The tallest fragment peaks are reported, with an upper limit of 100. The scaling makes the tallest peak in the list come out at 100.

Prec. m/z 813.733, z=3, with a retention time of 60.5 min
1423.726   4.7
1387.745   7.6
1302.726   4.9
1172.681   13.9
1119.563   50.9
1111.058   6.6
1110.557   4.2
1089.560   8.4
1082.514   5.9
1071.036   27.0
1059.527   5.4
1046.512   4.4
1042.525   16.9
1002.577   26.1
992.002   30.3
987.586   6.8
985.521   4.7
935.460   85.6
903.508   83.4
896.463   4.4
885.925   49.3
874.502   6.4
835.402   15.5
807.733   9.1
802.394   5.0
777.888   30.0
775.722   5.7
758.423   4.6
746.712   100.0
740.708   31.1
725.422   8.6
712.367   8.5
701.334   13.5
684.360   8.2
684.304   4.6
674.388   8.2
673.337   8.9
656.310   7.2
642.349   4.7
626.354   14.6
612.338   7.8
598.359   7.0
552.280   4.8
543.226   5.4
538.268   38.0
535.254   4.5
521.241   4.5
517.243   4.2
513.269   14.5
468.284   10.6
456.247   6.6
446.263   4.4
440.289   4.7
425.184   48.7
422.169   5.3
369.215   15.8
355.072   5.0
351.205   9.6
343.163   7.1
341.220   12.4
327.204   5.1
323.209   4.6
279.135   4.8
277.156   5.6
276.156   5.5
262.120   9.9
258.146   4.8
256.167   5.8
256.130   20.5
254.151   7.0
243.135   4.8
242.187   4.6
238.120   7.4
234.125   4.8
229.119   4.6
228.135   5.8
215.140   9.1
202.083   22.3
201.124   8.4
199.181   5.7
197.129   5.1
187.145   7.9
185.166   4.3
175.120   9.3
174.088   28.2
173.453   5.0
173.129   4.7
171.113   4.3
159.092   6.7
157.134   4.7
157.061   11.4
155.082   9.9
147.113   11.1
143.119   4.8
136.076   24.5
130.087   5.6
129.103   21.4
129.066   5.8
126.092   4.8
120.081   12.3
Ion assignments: -
Peptide matches: not identified
Measured neutral mass: 2438.177 Da

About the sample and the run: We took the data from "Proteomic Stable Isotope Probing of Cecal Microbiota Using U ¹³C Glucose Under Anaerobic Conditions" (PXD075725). Digest: trypsin. For these measurements the instrument was Orbitrap Fusion Lumos and fragmentation was done by HCD.